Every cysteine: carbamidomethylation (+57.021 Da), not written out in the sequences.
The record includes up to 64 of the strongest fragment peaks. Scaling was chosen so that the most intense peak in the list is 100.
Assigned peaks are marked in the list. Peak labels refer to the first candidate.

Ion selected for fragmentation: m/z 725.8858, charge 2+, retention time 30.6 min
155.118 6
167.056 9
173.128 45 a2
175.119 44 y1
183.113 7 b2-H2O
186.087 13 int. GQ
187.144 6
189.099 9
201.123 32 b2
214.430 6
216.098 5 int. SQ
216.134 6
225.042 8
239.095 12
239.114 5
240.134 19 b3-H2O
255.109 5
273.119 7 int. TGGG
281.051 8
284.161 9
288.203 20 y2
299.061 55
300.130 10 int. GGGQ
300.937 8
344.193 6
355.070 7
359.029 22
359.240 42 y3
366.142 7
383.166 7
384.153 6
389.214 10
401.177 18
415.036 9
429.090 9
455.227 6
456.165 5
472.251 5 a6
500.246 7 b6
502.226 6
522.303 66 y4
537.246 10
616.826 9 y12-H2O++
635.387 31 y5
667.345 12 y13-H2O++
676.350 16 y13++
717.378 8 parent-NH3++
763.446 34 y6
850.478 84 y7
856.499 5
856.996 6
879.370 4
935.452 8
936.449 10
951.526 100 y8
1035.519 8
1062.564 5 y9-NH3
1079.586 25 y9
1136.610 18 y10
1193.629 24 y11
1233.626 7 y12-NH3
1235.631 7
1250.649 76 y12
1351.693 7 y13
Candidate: VTGGGQTSQIYAIR
Chance of being right: 99%
Modified residues: none
Chemical formula: C62H103N19O21
Precursor mass error: -0.4 ppm
Matched intensity: 71%
Bonds covered: 13 of 13
Measured neutral mass: 1449.757 Da

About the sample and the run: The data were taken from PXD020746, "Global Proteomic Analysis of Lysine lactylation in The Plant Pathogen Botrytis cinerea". Proteome-wide survey of lysine lactylation in the necrotrophic plant pathogen Botrytis cinerea. Mycelial proteins from a pooled set of cultures were digested, lactylated peptides were enriched with a pan anti-lactyllysine antibody and identified by LC-MS/MS; there is no comparison between conditions. Conditions of this sample: organism: Botrytis cinerea; strain: B05.10; material: mycelium; genotype: wild type; medium: YEPD; extract: anti-lactyllysine enriched tryptic peptides. The digestion used trypsin. Spectra from Q Exactive HF, fragmentation method HCD.